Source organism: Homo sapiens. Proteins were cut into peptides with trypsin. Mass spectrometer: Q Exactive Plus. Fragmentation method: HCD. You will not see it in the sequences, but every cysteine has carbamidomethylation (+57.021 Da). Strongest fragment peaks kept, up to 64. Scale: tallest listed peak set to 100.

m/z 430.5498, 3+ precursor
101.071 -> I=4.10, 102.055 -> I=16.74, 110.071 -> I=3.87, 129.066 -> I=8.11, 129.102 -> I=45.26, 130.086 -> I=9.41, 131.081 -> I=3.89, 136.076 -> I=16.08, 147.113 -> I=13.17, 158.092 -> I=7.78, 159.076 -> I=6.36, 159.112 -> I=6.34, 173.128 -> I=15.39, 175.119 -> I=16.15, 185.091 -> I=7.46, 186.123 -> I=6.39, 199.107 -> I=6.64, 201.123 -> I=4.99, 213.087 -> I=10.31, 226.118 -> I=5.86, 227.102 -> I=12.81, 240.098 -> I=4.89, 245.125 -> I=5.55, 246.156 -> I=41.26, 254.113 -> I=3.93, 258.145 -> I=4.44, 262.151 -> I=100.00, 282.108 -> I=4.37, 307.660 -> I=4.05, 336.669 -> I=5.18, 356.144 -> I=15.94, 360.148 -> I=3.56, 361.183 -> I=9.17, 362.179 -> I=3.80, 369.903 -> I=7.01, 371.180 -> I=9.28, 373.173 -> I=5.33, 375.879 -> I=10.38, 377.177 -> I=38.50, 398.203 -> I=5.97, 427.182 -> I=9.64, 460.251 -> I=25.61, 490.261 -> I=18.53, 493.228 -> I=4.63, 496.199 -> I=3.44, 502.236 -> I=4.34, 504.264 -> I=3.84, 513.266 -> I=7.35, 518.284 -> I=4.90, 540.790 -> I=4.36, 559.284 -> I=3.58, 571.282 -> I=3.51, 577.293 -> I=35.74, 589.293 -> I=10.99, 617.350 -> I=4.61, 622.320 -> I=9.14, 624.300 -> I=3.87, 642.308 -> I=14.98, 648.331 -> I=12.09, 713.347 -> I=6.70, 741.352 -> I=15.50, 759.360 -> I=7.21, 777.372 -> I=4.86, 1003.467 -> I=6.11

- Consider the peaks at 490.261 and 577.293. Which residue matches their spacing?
  Subtraction gives 87.032, which matches the residue mass of serine (S) (87.032).

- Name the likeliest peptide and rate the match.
  TGKPEEASLDSR
ID confidence: firm

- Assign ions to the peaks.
  102.055 immonium E, 131.081 a2, 158.092 y1-NH3, 159.076 b2, 173.128 int(SL-CO), 175.119 y1, 186.123 int(GK), 199.107 int(PE-CO), 201.123 int(SL), 227.102 int(PE), 245.125 y2-NH3, 262.151 y2, 356.144 int(PEE), 360.148 y3-NH3, 377.177 y3, 427.182 int(PEEA), 490.261 y4, 493.228 y9-H2O^2+, 502.236 y9^2+, 513.266 b5, 559.284 y5-H2O, 577.293 y5, 624.300 b6-H2O, 642.308 b6, 648.331 y6, 713.347 b7, 759.360 y7-H2O, 777.372 y7, 1003.467 y9

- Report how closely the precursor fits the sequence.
  The error is +1.3 ppm, given a calculated m/z of 430.5492.

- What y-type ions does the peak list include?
  y1, y2, y3, y4, y5, y6, y7 and y9.

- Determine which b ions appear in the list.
  b2, b5, b6 and b7.

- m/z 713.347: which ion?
  m/z 713.347, ion b7, the first 7 residues (TGKPEEA), charge 1+.